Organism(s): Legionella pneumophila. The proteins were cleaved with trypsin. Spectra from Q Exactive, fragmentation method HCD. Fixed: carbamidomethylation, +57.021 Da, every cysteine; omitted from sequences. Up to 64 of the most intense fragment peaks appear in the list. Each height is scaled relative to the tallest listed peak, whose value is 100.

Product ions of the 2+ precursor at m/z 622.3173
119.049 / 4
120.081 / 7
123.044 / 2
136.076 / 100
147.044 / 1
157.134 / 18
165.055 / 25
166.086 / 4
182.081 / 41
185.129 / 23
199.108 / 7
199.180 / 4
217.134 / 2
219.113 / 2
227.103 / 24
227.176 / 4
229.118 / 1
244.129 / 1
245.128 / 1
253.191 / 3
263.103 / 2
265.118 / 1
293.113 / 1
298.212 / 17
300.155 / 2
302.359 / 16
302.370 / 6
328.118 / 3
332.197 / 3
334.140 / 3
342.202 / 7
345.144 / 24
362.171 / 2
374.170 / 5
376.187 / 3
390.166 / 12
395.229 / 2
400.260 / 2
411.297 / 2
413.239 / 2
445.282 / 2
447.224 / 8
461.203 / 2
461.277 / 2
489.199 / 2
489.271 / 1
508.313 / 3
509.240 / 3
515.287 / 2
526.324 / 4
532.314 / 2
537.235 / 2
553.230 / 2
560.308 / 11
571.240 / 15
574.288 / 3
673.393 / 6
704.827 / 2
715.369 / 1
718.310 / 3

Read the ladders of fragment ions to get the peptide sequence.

Given a precursor m/z of 622.3173 and a charge of 2+, the neutral mass equals 1242.620 Da.

Beginning at water plus a proton (19.018), read the y ions from the C-terminus:
y1 182.081: +163.063 = Y
y2 345.144: +163.063 = Y
y4 571.240: +226.096 = a gap, perhaps E + P
y5 718.310: +147.070 = F
Remainder from the last y ion to MH+: 525.32 = an open gap

Series: b; read from: N-terminus; start: a proton (1.007):
b2 185.129: +184.122 = a gap, perhaps A + L/I
b3 298.212: +113.083 = L/I
b4 411.297: +113.085 = L/I
b5 526.324: +115.027 = D
b6 673.393: +147.069 = F

These steps get as far as <gap 184.122>LLDF<gap 226.096>YY, leaving the gaps open. Each L may be isoleucine.

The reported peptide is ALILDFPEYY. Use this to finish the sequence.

AL accounts for the 184.122 gap (calc. 184.121).
PE accounts for the 226.096 gap (calc. 226.095).
Total: 1242.617 Da calculated, 1242.620 Da from the precursor.

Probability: 0.99
Ions assigned: 120.081 -> imm. F | 136.076 -> imm. Y | 157.134 -> a2 | 182.081 -> y1 | 185.129 -> b2 | 199.108 -> int PE-CO | 199.180 -> int LI-CO | 217.134 -> int FP-CO | 227.103 -> int PE | 227.176 -> int LI | 229.118 -> int LD | 245.128 -> int FP | 263.103 -> int DF | 265.118 -> int EY-CO | 293.113 -> int EY | 298.212 -> b3 | 342.202 -> int ILD | 345.144 -> y2 | 374.170 -> int FPE | 376.187 -> int LDF | 390.166 -> int PEY | 411.297 -> b4 | 489.199 -> int DFPE | 489.271 -> int ILDF | 508.313 -> b5-H2O | 526.324 -> b5 | 537.235 -> int FPEY | 553.230 -> y4-H2O | 571.240 -> y4 | 673.393 -> b6 | 718.310 -> y5